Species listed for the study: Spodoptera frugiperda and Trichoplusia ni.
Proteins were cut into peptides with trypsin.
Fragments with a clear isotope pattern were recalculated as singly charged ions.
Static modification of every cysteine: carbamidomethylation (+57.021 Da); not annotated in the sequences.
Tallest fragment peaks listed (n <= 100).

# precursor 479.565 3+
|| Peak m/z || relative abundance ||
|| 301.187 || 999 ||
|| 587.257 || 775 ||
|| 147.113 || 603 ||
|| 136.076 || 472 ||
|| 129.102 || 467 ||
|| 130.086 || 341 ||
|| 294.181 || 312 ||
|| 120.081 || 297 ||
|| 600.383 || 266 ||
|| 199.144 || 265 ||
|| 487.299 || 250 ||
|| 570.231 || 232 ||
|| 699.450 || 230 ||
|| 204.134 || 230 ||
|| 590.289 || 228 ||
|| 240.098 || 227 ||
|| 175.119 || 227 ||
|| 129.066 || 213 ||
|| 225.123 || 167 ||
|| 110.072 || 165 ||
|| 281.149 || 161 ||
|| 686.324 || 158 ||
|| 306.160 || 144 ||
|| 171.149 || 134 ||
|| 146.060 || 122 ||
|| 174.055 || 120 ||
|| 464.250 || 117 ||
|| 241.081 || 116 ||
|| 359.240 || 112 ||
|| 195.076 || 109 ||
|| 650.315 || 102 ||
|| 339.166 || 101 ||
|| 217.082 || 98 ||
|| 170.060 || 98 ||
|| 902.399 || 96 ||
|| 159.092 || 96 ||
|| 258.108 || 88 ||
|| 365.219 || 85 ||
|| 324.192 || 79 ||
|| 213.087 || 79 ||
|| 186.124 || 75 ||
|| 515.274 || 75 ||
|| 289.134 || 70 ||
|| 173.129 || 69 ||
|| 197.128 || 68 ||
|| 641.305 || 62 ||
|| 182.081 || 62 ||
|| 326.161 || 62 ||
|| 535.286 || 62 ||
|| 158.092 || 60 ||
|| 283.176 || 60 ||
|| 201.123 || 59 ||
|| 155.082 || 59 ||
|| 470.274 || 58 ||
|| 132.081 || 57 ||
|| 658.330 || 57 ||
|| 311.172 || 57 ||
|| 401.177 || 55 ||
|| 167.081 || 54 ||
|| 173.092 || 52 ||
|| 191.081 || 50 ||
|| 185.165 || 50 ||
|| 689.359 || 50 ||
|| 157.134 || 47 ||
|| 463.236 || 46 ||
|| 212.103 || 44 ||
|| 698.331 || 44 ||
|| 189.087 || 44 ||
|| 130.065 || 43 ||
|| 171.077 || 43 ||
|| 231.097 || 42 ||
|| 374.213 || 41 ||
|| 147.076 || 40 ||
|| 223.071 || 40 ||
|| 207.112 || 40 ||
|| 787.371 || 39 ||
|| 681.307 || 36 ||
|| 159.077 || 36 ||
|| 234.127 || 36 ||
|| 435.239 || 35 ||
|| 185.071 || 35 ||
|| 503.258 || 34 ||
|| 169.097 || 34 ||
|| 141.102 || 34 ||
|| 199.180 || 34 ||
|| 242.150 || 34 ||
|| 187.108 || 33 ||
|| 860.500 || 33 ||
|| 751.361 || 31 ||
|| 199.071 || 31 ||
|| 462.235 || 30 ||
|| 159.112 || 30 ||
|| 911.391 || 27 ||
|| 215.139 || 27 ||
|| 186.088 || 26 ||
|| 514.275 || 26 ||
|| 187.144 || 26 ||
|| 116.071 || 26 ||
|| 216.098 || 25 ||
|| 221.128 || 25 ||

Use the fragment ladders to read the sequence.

The 3+ precursor ion, m/z 479.565, has neutral mass 1435.673 Da.

y fragments, read from the C-terminus, starting with one water and one proton (19.018):
y1 147.113: +128.095 = K
y2 204.134: +57.021 = G
y3 301.187: +97.053 = P
y4 464.250: +163.063 = Y
y5 535.286: +71.036 = A
y6 650.315: +115.029 = D
y7 751.361: +101.046 = T
End of the y ladder to MH+: 685.32 = a gap (residues unknown)

b series, read from the N-terminus, beginning at a proton (1.007):
b(n) 587.257: +586.250 = a gap (residues unknown)
b(n) 686.324: +99.067 = V
b(n) 787.371: +101.047 = T
b(n) 902.399: +115.028 = D

These steps get as far as [gap 586.250]VTDAYPGK, leaving the gaps open.

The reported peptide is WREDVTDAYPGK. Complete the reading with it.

- WRED: calculated 586.250, observed 586.250
The peptide's calculated mass is 1435.673 Da.

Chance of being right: 0.99
Assignments: 301.187 (y3); 587.257 (b4); 147.113 (y1); 136.076 (imm(Y)); 129.102 (y1-H2O); 130.086 (y1-NH3); 570.231 (b4-NH3); 204.134 (y2); 686.324 (b5); 464.250 (y4); 650.315 (y6); 902.399 (b7); 159.092 (imm(W)); 186.124 (y2-H2O); 326.161 (b2-NH3); 535.286 (y5); 283.176 (y3-H2O); 658.330 (a5); 401.177 (int. RED); 787.371 (b6); 187.108 (y2-NH3); 751.361 (y7)